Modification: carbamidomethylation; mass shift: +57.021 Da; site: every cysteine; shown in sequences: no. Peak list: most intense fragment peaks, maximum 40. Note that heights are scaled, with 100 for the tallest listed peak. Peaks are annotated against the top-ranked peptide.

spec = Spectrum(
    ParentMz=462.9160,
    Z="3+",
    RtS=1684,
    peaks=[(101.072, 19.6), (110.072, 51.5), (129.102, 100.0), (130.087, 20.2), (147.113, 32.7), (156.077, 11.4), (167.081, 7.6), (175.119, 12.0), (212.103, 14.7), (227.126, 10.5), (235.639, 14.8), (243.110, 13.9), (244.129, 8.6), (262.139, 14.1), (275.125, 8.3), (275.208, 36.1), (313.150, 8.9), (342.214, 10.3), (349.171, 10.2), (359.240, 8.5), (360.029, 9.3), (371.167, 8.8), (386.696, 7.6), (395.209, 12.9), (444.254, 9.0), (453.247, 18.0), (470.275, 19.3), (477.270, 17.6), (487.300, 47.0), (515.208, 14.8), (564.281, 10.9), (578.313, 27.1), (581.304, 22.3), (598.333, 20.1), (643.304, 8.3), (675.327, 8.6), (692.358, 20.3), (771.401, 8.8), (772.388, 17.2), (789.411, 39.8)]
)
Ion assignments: 147.113 y1 +K, 275.208 y2 +K, 477.270 y4 +SD, 578.313 y5 +T, 692.358 y6 +N, 789.411 y7 +P, 395.209 y7^2, 342.214 b3 +KVN, 470.275 b4 +Q, 235.639 b4^2, 598.333 b5 +Q, 129.102 y1-18, 130.087 y1-17, 675.327 y6-17, 771.401 y7-18, 772.388 y7-17, 386.696 y7-17^2, 453.247 b4-17, 227.126 b4-17^2, 581.304 b5-17, 212.103 int(PN), 243.110 int(NQ), 244.129 int(DK), 313.150 int(PNT), 371.167 int(NQQ), 515.208 int(PNTSD), 643.304 int(PNTSDK), 101.072 Imm-Q
Call: KVNQQPNTSDKK [0.99]
Modifications: none
Share of listed intensity explained: 74%
Precursor neutral mass: 1385.726 Da

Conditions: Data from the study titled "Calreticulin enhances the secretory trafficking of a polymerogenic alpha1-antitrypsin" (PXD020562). The sample under study is from Homo sapiens. Sample conditions: strain: Huh7.5; material: hepatoma cells; treatment: transfected with eYFP-ATZ; extract: GFP-Trap pull-down of eYFP-ATZ. The enzyme used for digestion was trypsin. The data were collected using HCD fragmentation.